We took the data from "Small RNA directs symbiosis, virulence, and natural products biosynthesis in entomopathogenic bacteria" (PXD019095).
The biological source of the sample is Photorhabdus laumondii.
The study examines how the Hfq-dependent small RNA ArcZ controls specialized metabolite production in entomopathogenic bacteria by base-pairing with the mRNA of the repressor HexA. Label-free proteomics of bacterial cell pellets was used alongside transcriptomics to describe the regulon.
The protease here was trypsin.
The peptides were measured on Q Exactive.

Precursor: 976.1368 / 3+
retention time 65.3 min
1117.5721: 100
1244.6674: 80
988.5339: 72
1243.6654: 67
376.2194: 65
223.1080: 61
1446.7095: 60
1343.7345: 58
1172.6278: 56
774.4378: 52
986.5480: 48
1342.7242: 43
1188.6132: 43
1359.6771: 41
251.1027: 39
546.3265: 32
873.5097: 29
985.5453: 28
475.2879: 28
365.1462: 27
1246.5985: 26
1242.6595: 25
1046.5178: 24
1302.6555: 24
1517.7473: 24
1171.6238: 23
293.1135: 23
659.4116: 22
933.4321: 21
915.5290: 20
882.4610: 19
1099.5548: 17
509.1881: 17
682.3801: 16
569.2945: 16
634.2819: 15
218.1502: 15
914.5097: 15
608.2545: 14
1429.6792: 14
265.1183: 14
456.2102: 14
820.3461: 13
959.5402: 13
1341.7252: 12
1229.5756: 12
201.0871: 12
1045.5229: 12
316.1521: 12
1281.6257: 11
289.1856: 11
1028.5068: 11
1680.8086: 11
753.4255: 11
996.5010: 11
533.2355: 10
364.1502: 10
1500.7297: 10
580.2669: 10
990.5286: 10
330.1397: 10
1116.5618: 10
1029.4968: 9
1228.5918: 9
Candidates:
1) SYNPATGELLAEYASGNAEDVDLAVSAAK (prob. 99%)
Monoisotopic mass: 2925.3880 Da | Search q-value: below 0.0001 | Source protein: Aldehyde dehydrogenase family protein (GPY51_05675, A0A6L9JKY3) | Residues: 36-64 | Taxon: Photorhabdus laumondii | Measured neutral mass: 2925.389 Da | Order not shown by the fragments: S1-Y2, P4-A5, G7-E8, A11-E12, A18-E19, A28-K29
Fragment matches:
mz,ion
988.5339,y10
376.2194,y4
223.1080,a2
1446.7095,y15
774.4378,y8
1188.6132,y12
1359.6771,y14
251.1027,b2
546.3265,y6
873.5097,y9
475.2879,y5
365.1462,b3
1246.5985,b12
1046.5178,b10
1302.6555,y13
1517.7473,y16
659.4116,y7
933.4321,b9
569.2945,int(PATGEL)
634.2819,b6
218.1502,y2
1429.6792,y15-NH3
456.2102,int(PATGE)
820.3461,b8
1229.5756,b12-NH3
201.0871,int(AE)
1045.5229,y21-NH3++
1281.6257,y26++
289.1856,y3
1028.5068,b10-H2O
1680.8086,y17
533.2355,b5
364.1502,int(AEY)
1500.7297,y16-NH3
330.1397,int(ASGN)
1029.4968,b10-NH3
1228.5918,b12-H2O
Likely co-fragmented peptide: YETDVVAWANEQAALLR (2+), giving b2 293.1135, b4 509.1881, b5 608.2545, y8 914.5097, y9 985.5453, y10 1171.6238, y11 1242.6595, y12 1341.7252